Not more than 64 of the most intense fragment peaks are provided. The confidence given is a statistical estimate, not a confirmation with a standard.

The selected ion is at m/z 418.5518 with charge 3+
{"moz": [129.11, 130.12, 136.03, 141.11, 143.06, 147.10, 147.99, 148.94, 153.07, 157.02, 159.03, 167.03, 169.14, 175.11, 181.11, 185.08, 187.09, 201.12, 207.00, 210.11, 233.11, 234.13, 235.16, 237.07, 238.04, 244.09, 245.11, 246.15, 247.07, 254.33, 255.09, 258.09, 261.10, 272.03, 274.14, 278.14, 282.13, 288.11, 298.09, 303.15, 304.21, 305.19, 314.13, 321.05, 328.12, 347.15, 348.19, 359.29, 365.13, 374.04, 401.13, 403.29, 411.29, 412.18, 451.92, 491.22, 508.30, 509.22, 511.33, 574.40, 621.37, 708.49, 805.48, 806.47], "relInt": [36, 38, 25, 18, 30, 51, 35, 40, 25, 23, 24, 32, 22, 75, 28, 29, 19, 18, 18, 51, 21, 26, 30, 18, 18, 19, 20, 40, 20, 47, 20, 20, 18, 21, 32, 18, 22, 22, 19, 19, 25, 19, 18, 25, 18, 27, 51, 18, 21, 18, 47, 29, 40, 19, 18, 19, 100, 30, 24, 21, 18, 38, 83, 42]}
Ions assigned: y4 (508.30) | y7 (805.48) | y1 (175.11) | y7 M+1 (806.47) | y3 (411.29) | y6 (708.49) | y2 (274.14) | y4 M+1 (509.22) | a2 (143.06) | y7(2+) (403.29) | b2-H2O (153.07) | y8(2+) (451.92) | y5 (621.37)
Match: LGT(+79.97)PPSLPHVR, probability 99%
Mods: phosphorylation on T3
Theoretical neutral mass: 1252.6329 Da
Share of listed intensity explained: 30%
Bonds covered: 8 of 10
From protein: Ubiquitin carboxyl-terminal hydrolase 33 (Usp33, Q8R5K2)
Taxon: Mus musculus
Measured neutral mass: 1252.634 Da

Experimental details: Species of origin: Mus musculus. Run on Orbitrap Fusion Lumos. Fragments were measured at unit resolution, so match them within 0.5 m/z.